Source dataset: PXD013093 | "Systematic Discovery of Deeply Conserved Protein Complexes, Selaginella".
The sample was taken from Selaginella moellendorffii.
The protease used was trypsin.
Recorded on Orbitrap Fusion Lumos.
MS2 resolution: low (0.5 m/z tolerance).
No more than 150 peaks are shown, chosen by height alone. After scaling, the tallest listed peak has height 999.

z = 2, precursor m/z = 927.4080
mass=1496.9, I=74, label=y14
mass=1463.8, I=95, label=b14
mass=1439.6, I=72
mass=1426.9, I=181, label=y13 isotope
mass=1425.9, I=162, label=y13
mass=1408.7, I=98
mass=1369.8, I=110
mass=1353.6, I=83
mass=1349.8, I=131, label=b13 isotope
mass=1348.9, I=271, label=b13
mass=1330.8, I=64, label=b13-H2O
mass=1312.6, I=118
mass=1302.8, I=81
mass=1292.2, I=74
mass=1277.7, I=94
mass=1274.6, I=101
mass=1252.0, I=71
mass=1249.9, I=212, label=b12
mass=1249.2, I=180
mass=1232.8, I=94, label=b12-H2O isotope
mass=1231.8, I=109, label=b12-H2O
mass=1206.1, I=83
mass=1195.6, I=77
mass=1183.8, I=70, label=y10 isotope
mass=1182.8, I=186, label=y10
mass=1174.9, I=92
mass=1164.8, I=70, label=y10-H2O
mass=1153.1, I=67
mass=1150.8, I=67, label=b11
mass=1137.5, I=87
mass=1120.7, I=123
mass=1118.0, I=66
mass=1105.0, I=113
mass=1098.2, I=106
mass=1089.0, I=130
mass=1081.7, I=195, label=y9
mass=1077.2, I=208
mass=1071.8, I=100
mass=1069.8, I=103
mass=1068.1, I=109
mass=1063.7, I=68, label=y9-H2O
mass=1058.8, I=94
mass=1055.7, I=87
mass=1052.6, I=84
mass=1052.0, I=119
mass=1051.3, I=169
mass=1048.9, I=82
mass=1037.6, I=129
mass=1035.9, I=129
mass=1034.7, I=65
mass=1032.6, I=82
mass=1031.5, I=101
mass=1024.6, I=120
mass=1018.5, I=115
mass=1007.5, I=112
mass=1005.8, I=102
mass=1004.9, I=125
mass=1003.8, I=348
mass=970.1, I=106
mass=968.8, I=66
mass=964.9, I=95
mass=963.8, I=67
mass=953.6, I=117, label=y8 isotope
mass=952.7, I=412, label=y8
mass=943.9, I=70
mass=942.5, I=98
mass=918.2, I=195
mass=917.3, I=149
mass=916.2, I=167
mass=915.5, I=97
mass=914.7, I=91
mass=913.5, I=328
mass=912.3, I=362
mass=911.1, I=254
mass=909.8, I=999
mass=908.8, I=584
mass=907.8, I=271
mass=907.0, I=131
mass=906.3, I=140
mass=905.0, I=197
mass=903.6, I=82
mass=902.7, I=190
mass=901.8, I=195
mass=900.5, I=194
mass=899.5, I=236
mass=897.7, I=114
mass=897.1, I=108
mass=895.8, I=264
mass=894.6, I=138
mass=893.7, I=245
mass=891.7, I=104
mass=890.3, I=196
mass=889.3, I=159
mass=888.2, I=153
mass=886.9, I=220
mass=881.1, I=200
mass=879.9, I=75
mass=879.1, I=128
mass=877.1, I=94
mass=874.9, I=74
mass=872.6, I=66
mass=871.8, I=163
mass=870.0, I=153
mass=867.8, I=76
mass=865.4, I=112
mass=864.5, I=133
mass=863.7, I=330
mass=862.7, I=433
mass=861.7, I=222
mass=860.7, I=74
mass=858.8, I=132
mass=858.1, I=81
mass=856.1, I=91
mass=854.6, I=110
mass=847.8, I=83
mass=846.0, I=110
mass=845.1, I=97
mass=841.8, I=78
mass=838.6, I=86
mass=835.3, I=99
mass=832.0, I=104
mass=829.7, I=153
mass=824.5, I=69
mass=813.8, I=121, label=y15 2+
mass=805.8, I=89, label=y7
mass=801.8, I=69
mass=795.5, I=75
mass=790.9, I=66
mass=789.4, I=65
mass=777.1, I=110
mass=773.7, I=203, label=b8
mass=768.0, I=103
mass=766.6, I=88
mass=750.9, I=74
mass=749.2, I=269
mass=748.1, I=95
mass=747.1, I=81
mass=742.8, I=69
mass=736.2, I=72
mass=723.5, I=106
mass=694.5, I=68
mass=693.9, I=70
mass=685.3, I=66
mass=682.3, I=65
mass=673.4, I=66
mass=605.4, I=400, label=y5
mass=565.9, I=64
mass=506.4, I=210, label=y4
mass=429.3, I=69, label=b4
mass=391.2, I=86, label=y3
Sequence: DLEAGGETEM[+15.9949]TVVDSER - near certain, 99%
PTMs: oxidation on M10
Molecular formula: C73H120N20O34S
Intensity explained: 18%
Cleavages seen: 11 of 16
Neutral mass: 1852.801 Da
Order not fixed by the main ion series: D1-L2, G5-E7, S15-R17